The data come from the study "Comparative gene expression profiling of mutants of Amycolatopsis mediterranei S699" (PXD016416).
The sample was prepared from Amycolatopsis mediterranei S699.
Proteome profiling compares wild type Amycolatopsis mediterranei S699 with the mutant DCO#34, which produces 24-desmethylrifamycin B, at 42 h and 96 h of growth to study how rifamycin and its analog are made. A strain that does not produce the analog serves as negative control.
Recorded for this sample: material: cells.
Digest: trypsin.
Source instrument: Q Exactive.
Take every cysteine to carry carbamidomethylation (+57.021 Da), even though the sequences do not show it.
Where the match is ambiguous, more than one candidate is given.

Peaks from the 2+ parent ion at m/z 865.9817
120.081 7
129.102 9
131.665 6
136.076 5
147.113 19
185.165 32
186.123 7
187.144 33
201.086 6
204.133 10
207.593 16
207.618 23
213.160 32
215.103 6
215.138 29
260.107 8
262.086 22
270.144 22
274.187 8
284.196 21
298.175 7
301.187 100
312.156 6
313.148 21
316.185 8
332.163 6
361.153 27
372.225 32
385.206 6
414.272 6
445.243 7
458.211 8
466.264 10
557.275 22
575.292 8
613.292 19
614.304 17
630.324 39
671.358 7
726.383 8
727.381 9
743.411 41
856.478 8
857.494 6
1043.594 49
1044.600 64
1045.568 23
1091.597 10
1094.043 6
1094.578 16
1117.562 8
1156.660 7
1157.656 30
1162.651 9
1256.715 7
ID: TLTCVLPAYLNAIPGK - almost certain
Modifications: only the fixed ones; Calculated mass: 1729.9437 Da; Precursor mass error: +3.0 ppm; Explained intensity: 48%; Backbone bonds with an ion: 8 of 15; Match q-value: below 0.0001; Species: Amycolatopsis mediterranei; Observed mass: 1729.949 Da; Order not fixed by the main ion series: T1-L2, C4-V5, P7-A12
Peak annotations: [(147.113, "y1 +K"), (204.133, "y2 +G"), (301.187, "y3 +P"), (414.272, "y4 +I"), (1043.594, "y10"), (1156.660, "y11 +L"), (215.138, "b2 +TL"), (316.185, "b3 +T"), (575.292, "b5 +CV"), (129.102, "y1-H2O"), (186.123, "y2-H2O"), (298.175, "b3-H2O"), (458.211, "b4-H2O"), (557.275, "b5-H2O"), (187.144, "a2"), (332.163, "int(PAY)"), (361.153, "int(TCV)"), (445.243, "int(LPAY)"), (630.324, "int(PAYLNA)"), (136.076, "immonium Y"), (1044.600, "y10 isotope")]